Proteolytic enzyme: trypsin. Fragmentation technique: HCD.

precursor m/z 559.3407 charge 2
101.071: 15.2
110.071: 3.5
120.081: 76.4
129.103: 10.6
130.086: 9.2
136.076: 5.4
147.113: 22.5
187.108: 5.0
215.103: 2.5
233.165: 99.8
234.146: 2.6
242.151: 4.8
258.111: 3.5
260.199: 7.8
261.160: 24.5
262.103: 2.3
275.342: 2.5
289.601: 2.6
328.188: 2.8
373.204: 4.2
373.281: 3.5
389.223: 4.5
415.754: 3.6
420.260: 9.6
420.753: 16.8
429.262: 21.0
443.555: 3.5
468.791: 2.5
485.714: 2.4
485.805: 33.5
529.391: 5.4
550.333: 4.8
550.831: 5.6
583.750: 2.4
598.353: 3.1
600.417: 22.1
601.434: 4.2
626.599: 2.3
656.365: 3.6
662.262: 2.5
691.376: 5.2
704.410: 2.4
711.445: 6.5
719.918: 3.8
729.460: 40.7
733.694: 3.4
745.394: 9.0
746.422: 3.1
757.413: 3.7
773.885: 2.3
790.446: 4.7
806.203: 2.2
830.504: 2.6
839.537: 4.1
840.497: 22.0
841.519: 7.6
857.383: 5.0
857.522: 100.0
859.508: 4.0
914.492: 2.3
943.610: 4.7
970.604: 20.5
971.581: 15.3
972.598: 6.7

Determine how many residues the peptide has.
The peptide has 9 residues.

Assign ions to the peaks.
{"147.113": "y1", "260.199": "y2", "373.281": "y3", "529.391": "y4", "600.417": "y5", "729.460": "y6", "857.522": "y7", "429.262": "y7++", "970.604": "y8", "485.805": "y8++", "261.160": "b2", "389.223": "b3", "745.394": "b6", "373.204": "b6++", "971.581": "b8", "129.103": "y1-H2O", "130.086": "y1-NH3", "711.445": "y6-H2O", "840.497": "y7-NH3", "420.260": "y7-H2O++", "420.753": "y7-NH3++", "233.165": "a2", "550.333": "precursor-H2O++", "550.831": "precursor-NH3++", "242.151": "internal LQ", "101.071": "imm(Q)", "120.081": "imm(F)"}

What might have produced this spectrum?
* FLQEARILK (0.99)

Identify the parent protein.
Tyrosine-protein kinase Fes/Fps (FES, P07332), residues 604 to 612.

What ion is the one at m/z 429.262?
Identity of m/z 429.262: y7++ - the last 7 residues (QEARILK), charge 2+.

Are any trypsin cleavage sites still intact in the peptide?
The chain stayed uncut after R6, which makes 1.